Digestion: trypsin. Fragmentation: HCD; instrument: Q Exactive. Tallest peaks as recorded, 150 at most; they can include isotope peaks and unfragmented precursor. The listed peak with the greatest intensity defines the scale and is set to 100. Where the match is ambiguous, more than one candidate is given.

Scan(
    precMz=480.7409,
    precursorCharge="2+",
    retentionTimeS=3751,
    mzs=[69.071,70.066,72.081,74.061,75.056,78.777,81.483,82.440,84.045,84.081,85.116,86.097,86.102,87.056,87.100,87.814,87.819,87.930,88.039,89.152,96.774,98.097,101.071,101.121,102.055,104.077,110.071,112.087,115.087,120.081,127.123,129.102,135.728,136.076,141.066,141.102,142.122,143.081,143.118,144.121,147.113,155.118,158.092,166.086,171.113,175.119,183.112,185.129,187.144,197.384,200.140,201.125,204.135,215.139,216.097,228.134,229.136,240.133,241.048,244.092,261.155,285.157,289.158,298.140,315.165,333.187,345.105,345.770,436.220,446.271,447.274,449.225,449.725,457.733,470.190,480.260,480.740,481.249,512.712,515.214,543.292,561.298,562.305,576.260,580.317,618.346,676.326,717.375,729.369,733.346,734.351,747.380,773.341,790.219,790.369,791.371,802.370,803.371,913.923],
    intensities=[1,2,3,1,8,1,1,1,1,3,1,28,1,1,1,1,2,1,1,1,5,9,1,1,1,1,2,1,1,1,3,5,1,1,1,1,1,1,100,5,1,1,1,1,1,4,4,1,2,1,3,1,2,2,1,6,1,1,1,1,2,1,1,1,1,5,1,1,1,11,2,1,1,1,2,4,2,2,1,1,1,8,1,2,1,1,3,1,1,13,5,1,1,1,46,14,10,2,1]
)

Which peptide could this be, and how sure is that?
(cam)-IGGDDLGTR
Est. probability: 85%

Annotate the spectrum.
143.118 a1 | 790.369 y8 | 86.097 imm. L/I | 791.371 y8 isotope | 733.346 y7 | 446.271 y4 | 561.298 y5 | 228.134 b2 | 333.187 y3 | 144.121 a1 isotope | 734.351 y7 isotope | 175.119 y1 | 200.140 a2 | 676.326 y6 | 480.740 precursor++ | 447.274 y4 isotope | 515.214 b5 | 345.105 int. GGDD | 562.305 y5 isotope | 285.157 b3 | 87.100 imm. L/I isotope | 158.092 y1-NH3 | 773.341 y8-NH3 | 74.061 imm. T | 543.292 y5-H2O | 229.136 b2 isotope | 171.113 b1 | 88.039 imm. D | 112.087 imm. R-NH3